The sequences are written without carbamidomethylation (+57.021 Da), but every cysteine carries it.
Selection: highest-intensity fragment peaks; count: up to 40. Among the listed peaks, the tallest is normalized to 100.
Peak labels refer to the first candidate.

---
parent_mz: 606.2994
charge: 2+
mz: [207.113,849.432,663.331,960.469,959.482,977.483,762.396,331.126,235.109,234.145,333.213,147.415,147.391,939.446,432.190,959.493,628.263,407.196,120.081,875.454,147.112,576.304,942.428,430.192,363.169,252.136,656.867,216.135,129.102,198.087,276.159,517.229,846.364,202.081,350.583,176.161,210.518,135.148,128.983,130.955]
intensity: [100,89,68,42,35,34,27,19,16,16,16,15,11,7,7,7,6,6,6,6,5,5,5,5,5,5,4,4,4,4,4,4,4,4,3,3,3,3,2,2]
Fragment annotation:
| m/z | ion |
|---|---|
| 147.112 | y1 +K |
| 234.145 | y2 +S |
| 333.213 | y3 +V |
| 576.304 | y5 +NE |
| 663.331 | y6 +S |
| 762.396 | y7 +V |
| 849.432 | y8 +S |
| 977.483 | y9 +Q |
| 235.109 | b2 +SF |
| 363.169 | b3 +Q |
| 129.102 | y1-H2O |
| 216.135 | y2-H2O |
| 959.482 | y9-H2O |
| 960.469 | y9-NH3 |
| 432.190 | b4-H2O |
| 207.113 | a2 |
| 202.081 | int SN |
| 331.126 | int SNE |
| 430.192 | int VSNE |
| 120.081 | imm. F |
Plausible peptides:
- SFQSVSNEVSK - 0.99
PTMs: none; Molecular formula: C51H82N14O20; Bonds covered: 8 of 10

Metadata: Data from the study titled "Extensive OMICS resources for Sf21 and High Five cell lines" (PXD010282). Organisms in this study: Spodoptera frugiperda and Trichoplusia ni. Experimental condition: strain: High Five; material: cells; extract: tryptic peptides, high pH reversed-phase prefractionated; method: MaxQuant Andromeda peak list, HCD FTMS. The proteins underwent trypsin digestion. These are deconvoluted peaks, so an ion of higher charge, the precursor included, can appear at its 1+ m/z.